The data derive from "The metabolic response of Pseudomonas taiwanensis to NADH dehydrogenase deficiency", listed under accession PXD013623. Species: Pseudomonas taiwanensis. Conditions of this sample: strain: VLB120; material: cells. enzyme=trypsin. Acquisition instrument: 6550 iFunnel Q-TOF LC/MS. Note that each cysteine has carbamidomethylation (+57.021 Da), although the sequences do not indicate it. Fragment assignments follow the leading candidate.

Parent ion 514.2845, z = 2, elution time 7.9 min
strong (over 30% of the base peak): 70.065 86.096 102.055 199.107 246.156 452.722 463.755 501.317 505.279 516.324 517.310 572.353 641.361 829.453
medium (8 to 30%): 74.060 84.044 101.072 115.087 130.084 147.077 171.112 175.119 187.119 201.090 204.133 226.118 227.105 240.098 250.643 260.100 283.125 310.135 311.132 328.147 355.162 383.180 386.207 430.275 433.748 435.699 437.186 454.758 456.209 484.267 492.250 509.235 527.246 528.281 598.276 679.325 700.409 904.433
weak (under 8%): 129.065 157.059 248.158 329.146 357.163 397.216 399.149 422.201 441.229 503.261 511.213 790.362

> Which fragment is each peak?
- 175.119: y1
- 246.156: y2
- 430.275: y4
- 501.317: y5
- 572.353: y6
- 700.409: y7
- 829.453: y8
- 463.755: y9^2
- 199.107: b2
- 328.147: b3
- 456.209: b4
- 527.246: b5
- 598.276: b6
- 454.758: y9-H2O^2
- 310.135: b3-H2O
- 509.235: b5-H2O
- 74.060: a1
- 171.112: a2
- 505.279: precursor-H2O^2
- 227.105: internal-PE
- 329.146: internal-EQA
- 355.162: internal-PEQ
- 70.065: immonium P
- 84.044: immonium E-H2O
- 86.096: immonium L/I
- 101.072: immonium Q
- 102.055: immonium E

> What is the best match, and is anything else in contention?
TPEQAAAIAR 0.90

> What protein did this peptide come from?
Tryptophan synthase alpha chain (trpA, A0ABR6V6D4), residues 216 to 225.

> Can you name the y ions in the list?
y1, y2, y4, y5, y6, y7, y8 and y9.

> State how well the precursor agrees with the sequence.
Theory gives m/z 514.2802; the error is then +8.4 ppm.